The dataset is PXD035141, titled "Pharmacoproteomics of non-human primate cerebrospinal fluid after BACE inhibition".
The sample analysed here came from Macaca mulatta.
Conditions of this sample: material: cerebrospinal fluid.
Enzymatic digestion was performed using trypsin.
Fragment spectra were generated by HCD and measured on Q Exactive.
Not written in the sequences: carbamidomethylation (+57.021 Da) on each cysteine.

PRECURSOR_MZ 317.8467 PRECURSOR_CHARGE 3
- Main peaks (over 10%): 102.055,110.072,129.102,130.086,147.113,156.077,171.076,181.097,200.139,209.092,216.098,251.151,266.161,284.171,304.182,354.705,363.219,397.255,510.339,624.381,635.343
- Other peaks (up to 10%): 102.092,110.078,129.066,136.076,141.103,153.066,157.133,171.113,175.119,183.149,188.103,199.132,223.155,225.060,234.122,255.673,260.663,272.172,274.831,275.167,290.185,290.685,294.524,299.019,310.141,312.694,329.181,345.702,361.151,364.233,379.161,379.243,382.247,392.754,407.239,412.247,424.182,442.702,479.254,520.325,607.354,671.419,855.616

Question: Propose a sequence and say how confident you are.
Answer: EPTNLLHK 99%

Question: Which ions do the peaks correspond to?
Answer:
m/z 209.092: b2-H2O
m/z 110.072: imm. H
m/z 284.171: y2
m/z 397.255: y3
m/z 251.151: int. LH
m/z 216.098: int. TN
m/z 510.339: y4
m/z 266.161: y2-H2O
m/z 147.113: y1
m/z 363.219: y6^2
m/z 354.705: y6-NH3^2
m/z 130.086: y1-NH3
m/z 624.381: y5
m/z 129.102: y1-H2O
m/z 102.055: a1
m/z 304.182: y5-NH3^2
m/z 312.694: y5^2
m/z 607.354: y5-NH3
m/z 255.673: y4^2
m/z 364.233: int. LLH
m/z 310.141: b3-H2O
m/z 379.243: y3-H2O
m/z 188.103: int. TN-CO
m/z 274.831: y7^3
m/z 223.155: int. LH-CO
m/z 329.181: int. TNL
m/z 199.132: y3^2
m/z 424.182: b4-H2O